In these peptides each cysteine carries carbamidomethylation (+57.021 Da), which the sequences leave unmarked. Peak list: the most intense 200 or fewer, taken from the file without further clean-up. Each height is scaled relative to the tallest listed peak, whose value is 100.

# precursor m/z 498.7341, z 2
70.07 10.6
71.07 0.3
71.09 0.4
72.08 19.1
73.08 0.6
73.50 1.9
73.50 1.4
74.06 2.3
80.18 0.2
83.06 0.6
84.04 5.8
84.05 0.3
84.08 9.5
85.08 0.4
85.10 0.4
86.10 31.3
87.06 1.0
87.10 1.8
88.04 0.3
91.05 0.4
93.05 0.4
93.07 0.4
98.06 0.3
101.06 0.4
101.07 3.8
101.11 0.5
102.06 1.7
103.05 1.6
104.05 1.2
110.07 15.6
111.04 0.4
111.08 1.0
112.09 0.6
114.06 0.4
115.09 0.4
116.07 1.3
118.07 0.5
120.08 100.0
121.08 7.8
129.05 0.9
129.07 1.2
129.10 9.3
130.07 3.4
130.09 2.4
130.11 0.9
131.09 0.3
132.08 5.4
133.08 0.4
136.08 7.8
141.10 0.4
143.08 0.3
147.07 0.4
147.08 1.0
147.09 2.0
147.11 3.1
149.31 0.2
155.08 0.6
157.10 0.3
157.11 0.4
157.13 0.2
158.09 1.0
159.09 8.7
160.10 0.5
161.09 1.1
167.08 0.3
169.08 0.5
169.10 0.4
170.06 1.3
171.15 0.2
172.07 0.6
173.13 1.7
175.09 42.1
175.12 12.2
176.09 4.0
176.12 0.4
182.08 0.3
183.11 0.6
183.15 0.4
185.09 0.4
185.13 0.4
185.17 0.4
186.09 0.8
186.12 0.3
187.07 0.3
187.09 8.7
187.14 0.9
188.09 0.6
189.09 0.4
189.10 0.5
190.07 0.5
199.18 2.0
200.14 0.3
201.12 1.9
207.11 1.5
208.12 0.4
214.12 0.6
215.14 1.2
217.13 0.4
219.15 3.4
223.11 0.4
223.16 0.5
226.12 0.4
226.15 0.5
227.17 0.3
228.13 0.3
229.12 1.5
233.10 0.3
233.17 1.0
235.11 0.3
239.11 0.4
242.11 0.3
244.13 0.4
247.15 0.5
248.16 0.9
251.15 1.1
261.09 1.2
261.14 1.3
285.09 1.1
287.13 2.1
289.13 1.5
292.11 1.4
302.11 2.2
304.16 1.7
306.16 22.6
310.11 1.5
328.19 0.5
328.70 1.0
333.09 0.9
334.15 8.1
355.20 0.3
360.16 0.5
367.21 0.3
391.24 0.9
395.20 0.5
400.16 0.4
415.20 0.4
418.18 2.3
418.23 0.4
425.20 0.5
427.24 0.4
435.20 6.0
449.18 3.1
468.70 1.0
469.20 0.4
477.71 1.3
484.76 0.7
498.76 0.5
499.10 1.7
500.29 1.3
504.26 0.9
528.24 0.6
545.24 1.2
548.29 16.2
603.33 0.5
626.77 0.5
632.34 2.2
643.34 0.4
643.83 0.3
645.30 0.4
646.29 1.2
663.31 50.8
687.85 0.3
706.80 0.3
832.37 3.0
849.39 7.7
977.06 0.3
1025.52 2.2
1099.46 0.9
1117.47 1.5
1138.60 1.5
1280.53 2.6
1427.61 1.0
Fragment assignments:
175.12,y1 +R
304.16,y2 +E
435.20,y3 +M
548.29,y4 +I
663.31,y5 +D
849.39,y6 +W
425.20,y6^2
334.15,b2 +FW
449.18,b3 +D
157.11,y1-18
158.09,y1-17
287.13,y2-17
418.18,y3-17
645.30,y5-18
646.29,y5-17
832.37,y6-17
306.16,a2
201.12,internal-DI-28
229.12,internal-DI
261.09,internal-ME
302.11,internal-WD
360.16,internal-DIM
415.20,internal-WDI
84.04,imm E-18
86.10,imm L/I
88.04,imm D
102.06,imm E
104.05,imm M
112.09,imm R-17
120.08,imm F
159.09,imm W
87.10,imm L/I isotope
121.08,imm F isotope
160.10,imm W isotope
176.12,y1 isotope
Proposed sequence: FWDIMER
Confidence: high, 99%
Also possible: none close
Modified residues: none
Molecular formula: C46H65N11O12S
Calculated monoisotopic mass: 995.4535 Da
Mass error: +0.2 ppm
Explained intensity: 56%
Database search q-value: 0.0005
Measured neutral mass: 995.454 Da
Residues whose order the peaks leave open: none

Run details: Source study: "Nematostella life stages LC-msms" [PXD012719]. The sample material stems from Nematostella vectensis. Cleaved with trypsin. Spectrometer: Q Exactive. Fragments with a clear isotope pattern were recalculated as singly charged ions.